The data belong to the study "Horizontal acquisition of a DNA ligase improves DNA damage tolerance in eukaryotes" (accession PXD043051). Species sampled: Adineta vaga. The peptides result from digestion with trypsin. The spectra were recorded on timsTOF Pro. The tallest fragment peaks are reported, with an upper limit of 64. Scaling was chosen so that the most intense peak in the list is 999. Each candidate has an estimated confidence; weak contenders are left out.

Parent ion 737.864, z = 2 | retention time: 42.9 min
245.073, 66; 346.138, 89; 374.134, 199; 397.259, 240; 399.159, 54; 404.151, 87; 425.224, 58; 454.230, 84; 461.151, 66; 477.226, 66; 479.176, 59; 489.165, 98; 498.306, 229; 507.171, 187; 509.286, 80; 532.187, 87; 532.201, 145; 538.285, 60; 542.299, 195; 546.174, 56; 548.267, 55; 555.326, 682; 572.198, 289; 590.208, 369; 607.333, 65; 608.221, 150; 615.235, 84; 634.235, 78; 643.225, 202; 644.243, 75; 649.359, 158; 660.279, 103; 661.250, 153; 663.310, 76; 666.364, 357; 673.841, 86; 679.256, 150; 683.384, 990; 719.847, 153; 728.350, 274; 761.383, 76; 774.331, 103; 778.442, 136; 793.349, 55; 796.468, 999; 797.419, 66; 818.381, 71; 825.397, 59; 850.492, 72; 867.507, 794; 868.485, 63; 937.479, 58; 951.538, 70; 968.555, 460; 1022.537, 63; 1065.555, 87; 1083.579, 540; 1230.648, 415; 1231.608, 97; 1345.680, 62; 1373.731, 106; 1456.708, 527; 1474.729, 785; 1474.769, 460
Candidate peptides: {"EDFDTALQGTHLK": 0.99}
Modified residues: none
Monoisotopic mass: 1473.7100 Da
Intensity explained: 64%
Backbone bonds with an ion: 10 of 12
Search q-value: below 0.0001
Observed mass: 1473.713 Da
Order not fixed by the main ion series: H11-K13
Fragment assignments:
245.073 b2
374.134 b3-H2O
397.259 y3
479.176 a4
489.165 b4-H2O
498.306 y4
507.171 b4
542.299 y10++
555.326 y5
590.208 b5-H2O
608.221 b5
661.250 b6-H2O
666.364 y6-NH3
679.256 b6
683.384 y6
774.331 b7-H2O
796.468 y7
867.507 y8
951.538 y9-NH3
968.555 y9
1083.579 y10
1230.648 y11
1345.680 y12
1474.729 prec